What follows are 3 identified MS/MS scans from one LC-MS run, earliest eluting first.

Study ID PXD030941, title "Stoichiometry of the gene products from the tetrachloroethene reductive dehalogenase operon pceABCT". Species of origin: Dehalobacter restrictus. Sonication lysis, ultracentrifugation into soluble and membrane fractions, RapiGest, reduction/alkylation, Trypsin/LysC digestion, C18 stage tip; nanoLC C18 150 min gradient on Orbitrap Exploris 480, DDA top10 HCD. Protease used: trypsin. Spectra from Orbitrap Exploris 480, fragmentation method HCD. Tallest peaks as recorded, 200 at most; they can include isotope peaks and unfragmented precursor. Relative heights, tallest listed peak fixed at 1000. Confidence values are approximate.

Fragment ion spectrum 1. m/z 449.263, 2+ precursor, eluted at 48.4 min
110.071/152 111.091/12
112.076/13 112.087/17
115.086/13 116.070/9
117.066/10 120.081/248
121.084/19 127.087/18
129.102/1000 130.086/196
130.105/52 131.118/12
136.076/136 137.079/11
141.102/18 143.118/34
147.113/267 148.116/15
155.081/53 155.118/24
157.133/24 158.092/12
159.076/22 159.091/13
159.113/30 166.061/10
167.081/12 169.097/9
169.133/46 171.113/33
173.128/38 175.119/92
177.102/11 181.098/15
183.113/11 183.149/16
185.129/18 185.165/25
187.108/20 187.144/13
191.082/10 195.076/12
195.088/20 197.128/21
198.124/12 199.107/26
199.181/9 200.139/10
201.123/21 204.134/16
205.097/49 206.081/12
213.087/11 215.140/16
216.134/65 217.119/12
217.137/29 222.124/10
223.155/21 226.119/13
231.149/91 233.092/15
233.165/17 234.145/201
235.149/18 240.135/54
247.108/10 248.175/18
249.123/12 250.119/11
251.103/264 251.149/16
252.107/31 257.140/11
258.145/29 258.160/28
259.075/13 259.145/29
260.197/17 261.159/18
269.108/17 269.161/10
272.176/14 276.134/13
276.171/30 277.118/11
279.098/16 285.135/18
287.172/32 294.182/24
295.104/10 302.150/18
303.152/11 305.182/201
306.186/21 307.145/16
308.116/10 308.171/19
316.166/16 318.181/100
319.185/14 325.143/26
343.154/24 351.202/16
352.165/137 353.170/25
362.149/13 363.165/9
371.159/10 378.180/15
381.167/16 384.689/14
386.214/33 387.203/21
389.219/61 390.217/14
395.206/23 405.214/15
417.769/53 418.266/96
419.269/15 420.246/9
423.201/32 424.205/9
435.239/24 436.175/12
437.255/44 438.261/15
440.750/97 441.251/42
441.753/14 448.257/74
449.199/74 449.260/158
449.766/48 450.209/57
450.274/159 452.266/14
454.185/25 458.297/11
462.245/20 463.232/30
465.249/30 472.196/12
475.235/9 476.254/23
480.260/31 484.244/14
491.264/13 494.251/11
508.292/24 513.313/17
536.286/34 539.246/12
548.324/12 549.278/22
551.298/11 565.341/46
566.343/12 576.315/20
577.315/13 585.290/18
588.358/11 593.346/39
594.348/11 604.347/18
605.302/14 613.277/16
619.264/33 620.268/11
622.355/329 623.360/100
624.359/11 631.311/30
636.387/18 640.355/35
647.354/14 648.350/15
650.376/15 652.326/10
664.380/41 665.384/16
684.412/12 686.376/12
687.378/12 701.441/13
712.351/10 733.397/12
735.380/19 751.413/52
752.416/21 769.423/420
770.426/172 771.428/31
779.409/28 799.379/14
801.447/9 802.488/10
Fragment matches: 147.11 -> y1; 234.15 -> y2; 305.18 -> y3; 418.27 -> y4; 622.36 -> y6; 769.42 -> y7; 276.17 -> b2; 480.26 -> b4; 593.35 -> b5; 664.38 -> b6; 751.41 -> b7; 129.10 -> y1-H2O; 130.09 -> y1-NH3; 216.13 -> y2-H2O; 217.12 -> y2-NH3; 287.17 -> y3-H2O; 201.12 -> y4-NH3²⁺; 604.35 -> y6-H2O; 258.16 -> b2-H2O; 259.15 -> b2-NH3; 316.17 -> b3-NH3; 462.25 -> b4-H2O; 463.23 -> b4-NH3; 576.32 -> b5-NH3; 647.35 -> b6-NH3; 733.40 -> b7-H2O; 248.18 -> a2; 452.27 -> a4; 636.39 -> a6; 440.75 -> precursor-NH3²⁺; 449.26 -> precursor²⁺; 157.13 -> int IA-CO; 159.08 -> int AS; 177.10 -> int FG-CO; 185.13 -> int IA; 205.10 -> int FG; 233.17 -> int FI-CO; 261.16 -> int FI; 318.18 -> int GFI; 352.17 -> int FGF; 389.22 -> int GFIA; 465.25 -> int FGFI; 120.08 -> imm. F; 121.08 -> imm. F isotope; 130.11 -> y1-H2O isotope; 148.12 -> y1 isotope; 235.15 -> y2 isotope; 306.19 -> y3 isotope; 319.19 -> int GFI isotope; 353.17 -> int FGF isotope; 419.27 -> y4 isotope; 441.25 -> precursor-NH3²⁺ isotope; 441.75 -> precursor-NH3²⁺ 2nd isotope; 449.77 -> precursor²⁺ isotope; 577.32 -> b5-NH3 isotope; 594.35 -> b5 isotope; 623.36 -> y6 isotope; 624.36 -> y6 2nd isotope; 665.38 -> b6 isotope; 752.42 -> b7 isotope; 770.43 -> y7 isotope; 771.43 -> y7 2nd isotope
Proposed peptide: KFGFIASK, probability 99%
Chemical formula: C44H68N10O10; Protein match: Ribonuclease P protein component (rnpA, A0A857DKC6); Residues: 40-47; Order taken from the database: G3-F4

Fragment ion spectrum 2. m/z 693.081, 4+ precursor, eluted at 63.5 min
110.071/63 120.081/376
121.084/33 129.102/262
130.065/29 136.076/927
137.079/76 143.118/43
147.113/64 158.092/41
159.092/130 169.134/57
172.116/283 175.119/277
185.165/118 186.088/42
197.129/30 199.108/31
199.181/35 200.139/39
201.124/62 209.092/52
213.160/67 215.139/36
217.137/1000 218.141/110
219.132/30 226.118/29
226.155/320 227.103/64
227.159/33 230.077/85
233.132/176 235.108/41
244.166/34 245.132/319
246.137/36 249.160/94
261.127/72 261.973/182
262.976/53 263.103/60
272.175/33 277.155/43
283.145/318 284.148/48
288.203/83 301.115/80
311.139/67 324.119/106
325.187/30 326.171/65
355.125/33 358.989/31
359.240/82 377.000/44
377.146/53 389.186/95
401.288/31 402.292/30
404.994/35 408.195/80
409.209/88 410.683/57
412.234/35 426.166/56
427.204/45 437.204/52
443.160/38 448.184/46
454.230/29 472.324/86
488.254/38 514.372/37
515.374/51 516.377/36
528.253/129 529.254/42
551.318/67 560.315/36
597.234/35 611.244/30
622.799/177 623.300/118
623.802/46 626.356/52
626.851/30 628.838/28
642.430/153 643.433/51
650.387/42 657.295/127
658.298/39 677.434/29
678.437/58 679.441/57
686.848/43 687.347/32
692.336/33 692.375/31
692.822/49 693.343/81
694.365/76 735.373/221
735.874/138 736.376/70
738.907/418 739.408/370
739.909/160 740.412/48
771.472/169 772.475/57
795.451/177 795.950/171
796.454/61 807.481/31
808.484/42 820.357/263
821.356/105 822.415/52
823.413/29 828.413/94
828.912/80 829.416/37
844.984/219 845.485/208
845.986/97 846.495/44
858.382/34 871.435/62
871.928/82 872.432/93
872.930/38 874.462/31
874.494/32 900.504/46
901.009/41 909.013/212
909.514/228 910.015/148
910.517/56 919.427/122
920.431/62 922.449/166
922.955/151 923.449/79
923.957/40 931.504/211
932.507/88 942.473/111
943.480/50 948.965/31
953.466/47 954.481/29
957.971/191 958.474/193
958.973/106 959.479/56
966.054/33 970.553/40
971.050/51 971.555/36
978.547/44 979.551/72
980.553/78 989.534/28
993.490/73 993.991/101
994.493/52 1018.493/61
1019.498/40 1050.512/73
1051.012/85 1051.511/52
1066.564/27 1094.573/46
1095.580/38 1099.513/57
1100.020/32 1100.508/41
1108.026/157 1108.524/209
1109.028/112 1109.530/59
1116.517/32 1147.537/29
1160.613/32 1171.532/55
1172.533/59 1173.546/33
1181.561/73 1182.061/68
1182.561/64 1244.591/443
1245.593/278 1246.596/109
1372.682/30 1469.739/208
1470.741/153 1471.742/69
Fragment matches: 175.12 -> y1; 427.20 -> y3; 528.25 -> y4; 657.30 -> y5; 820.36 -> y6; 410.68 -> y6²⁺; 919.43 -> y7; 1018.49 -> y8; 1147.54 -> y9; 1244.59 -> y10; 622.80 -> y10²⁺; 1372.68 -> y11; 686.85 -> y11²⁺; 1469.74 -> y12; 735.37 -> y12²⁺; 828.41 -> y13²⁺; 871.93 -> y14²⁺; 922.45 -> y15²⁺; 957.97 -> y16²⁺; 993.49 -> y17²⁺; 1050.51 -> y18²⁺; 1108.03 -> y19²⁺; 1181.56 -> y20²⁺; 245.13 -> b2; 408.20 -> b3; 158.09 -> y1-NH3; 948.97 -> y16-H2O²⁺; 1099.51 -> y19-NH3²⁺; 217.14 -> a2; 186.09 -> int NA; 199.11 -> int PE-CO; 209.09 -> int PE-H2O; 226.16 -> int PK; 227.10 -> int PE; 230.08 -> int DN; 235.11 -> int FD-CO; 249.16 -> int LY-CO; 263.10 -> int FD; 277.16 -> int LY; 283.15 -> int YF-CO; 301.12 -> int DNA; 311.14 -> int YF; 326.17 -> int PEV; 377.15 -> int FDN; 412.23 -> int WPK; 426.17 -> int YFD; 448.18 -> int FDNA; 551.32 -> int PKPEV; 650.39 -> int PKPEVV; 110.07 -> imm. H; 120.08 -> imm. F; 136.08 -> imm. Y; 159.09 -> imm. W; 121.08 -> imm. F isotope; 137.08 -> imm. Y isotope; 218.14 -> a2 isotope; 227.16 -> int PK isotope; 246.14 -> b2 isotope; 284.15 -> int YF-CO isotope; 529.25 -> y4 isotope; 623.30 -> y10²⁺ isotope; 623.80 -> y10²⁺ 2nd isotope; 658.30 -> y5 isotope; 687.35 -> y11²⁺ isotope; 735.87 -> y12²⁺ isotope; 736.38 -> y12²⁺ 2nd isotope; 821.36 -> y6 isotope; 828.91 -> y13²⁺ isotope; 829.42 -> y13²⁺ 2nd isotope; 872.43 -> y14²⁺ isotope; 872.93 -> y14²⁺ 2nd isotope; 920.43 -> y7 isotope; 922.96 -> y15²⁺ isotope; 923.45 -> y15²⁺ 2nd isotope; 923.96 -> y15²⁺ 3rd isotope; 958.47 -> y16²⁺ isotope; 958.97 -> y16²⁺ 2nd isotope; 959.48 -> y16²⁺ 3rd isotope; 993.99 -> y17²⁺ isotope; 994.49 -> y17²⁺ 2nd isotope; 1019.50 -> y8 isotope; 1051.01 -> y18²⁺ isotope; 1051.51 -> y18²⁺ 2nd isotope; 1100.02 -> y19-NH3²⁺ isotope; 1108.52 -> y19²⁺ isotope; 1109.03 -> y19²⁺ 2nd isotope; 1109.53 -> y19²⁺ 3rd isotope; 1182.06 -> y20²⁺ isotope; 1182.56 -> y20²⁺ 2nd isotope; 1245.59 -> y10 isotope; 1246.60 -> y10 2nd isotope; 1470.74 -> y12 isotope; 1471.74 -> y12 2nd isotope
Proposed peptide: MLYFDNAATSWPKPEVVYETHDR, probability 99%
Chemical formula: C126H181N31O38S; Protein match: cysteine desulfurase (GQ588_12655, A0A857DLF7); Residues: 1-23; Order taken from the database: M1-L2, H21-D22

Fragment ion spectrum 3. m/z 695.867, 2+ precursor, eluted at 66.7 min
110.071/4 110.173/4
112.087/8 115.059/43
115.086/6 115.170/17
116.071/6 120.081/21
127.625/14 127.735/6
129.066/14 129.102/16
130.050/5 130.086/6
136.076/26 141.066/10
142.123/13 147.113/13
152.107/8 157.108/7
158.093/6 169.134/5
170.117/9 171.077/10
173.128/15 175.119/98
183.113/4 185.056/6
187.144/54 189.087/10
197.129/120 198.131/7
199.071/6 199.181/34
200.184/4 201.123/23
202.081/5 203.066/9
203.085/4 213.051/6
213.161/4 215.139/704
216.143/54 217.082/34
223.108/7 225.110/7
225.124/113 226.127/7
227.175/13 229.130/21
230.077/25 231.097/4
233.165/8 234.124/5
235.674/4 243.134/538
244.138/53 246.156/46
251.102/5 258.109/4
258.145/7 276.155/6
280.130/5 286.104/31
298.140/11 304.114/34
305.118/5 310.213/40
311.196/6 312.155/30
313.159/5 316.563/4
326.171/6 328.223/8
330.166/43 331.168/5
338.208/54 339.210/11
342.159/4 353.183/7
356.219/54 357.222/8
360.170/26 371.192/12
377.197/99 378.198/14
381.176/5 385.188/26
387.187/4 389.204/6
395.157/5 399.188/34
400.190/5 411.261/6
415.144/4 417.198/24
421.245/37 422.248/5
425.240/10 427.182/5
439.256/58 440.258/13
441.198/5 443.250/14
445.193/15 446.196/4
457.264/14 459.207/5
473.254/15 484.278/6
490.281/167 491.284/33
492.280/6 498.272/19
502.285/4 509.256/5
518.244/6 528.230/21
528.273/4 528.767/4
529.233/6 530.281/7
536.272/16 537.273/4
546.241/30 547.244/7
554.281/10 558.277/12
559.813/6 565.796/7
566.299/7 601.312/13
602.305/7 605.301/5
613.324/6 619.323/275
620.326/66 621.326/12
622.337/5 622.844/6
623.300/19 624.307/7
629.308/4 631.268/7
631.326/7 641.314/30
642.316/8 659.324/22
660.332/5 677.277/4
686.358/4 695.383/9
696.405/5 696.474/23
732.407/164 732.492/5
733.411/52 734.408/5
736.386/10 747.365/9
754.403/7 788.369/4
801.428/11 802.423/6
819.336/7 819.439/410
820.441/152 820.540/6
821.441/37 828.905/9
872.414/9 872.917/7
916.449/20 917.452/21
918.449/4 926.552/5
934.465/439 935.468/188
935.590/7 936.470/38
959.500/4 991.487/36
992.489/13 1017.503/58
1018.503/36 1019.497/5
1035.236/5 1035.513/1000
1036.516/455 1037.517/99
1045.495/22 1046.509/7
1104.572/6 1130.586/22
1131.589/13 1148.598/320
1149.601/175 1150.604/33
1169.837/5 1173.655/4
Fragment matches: 175.12 -> y1; 246.16 -> y2; 377.20 -> y3; 490.28 -> y4; 619.32 -> y5; 732.41 -> y6; 819.44 -> y7; 934.47 -> y8; 1035.51 -> y9; 1148.60 -> y10; 243.13 -> b2; 356.22 -> b3; 457.26 -> b4; 659.32 -> b6; 157.11 -> y1-H2O; 158.09 -> y1-NH3; 229.13 -> y2-NH3; 360.17 -> y3-NH3; 473.25 -> y4-NH3; 601.31 -> y5-H2O; 801.43 -> y7-H2O; 916.45 -> y8-H2O; 1017.50 -> y9-H2O; 509.26 -> y9-H2O²⁺; 1130.59 -> y10-H2O; 565.80 -> y10-H2O²⁺; 622.34 -> y11-H2O²⁺; 225.12 -> b2-H2O; 338.21 -> b3-H2O; 439.26 -> b4-H2O; 554.28 -> b5-H2O; 641.31 -> b6-H2O; 754.40 -> b7-H2O; 215.14 -> a2; 328.22 -> a3; 631.33 -> a6; 173.13 -> int SI-CO; 183.11 -> int SI-H2O; 185.06 -> int DS-H2O; 189.09 -> int TD-CO; 199.07 -> int TD-H2O; 199.18 -> int LI-CO; 201.12 -> int SI; 203.07 -> int DS; 203.09 -> int MA; 217.08 -> int TD; 227.18 -> int LI; 286.10 -> int TDS-H2O; 304.11 -> int TDS; 312.16 -> int ITD-H2O; 330.17 -> int ITD; 417.20 -> int ITDS; 443.25 -> int LITD; 445.19 -> int DSIE; 112.09 -> imm. R-NH3; 200.18 -> int LI-CO isotope; 216.14 -> a2 isotope; 226.13 -> b2-H2O isotope; 244.14 -> b2 isotope; 305.12 -> int TDS isotope; 313.16 -> int ITD-H2O isotope; 331.17 -> int ITD isotope; 339.21 -> b3-H2O isotope; 357.22 -> b3 isotope; 378.20 -> y3 isotope; 440.26 -> b4-H2O isotope; 446.20 -> int DSIE isotope; 491.28 -> y4 isotope; 566.30 -> y10-H2O²⁺ isotope; 620.33 -> y5 isotope; 621.33 -> y5 2nd isotope; 622.84 -> y11-H2O²⁺ isotope; 642.32 -> b6-H2O isotope; 660.33 -> b6 isotope; 733.41 -> y6 isotope; 734.41 -> y6 2nd isotope; 820.44 -> y7 isotope; 821.44 -> y7 2nd isotope; 917.45 -> y8-H2O isotope; 918.45 -> y8-H2O 2nd isotope; 935.47 -> y8 isotope; 936.47 -> y8 2nd isotope; 1018.50 -> y9-H2O isotope; 1019.50 -> y9-H2O 2nd isotope; 1036.52 -> y9 isotope; 1037.52 -> y9 2nd isotope; 1131.59 -> y10-H2O isotope; 1149.60 -> y10 isotope; 1150.60 -> y10 2nd isotope
Proposed peptide: ELITDSIEIMAR, probability 99%
Chemical formula: C59H103N15O21S; Protein match: Dihydroxy-acid dehydratase (ilvD, A0A857DJ01); Residues: 95-106; Order taken from the database: E1-L2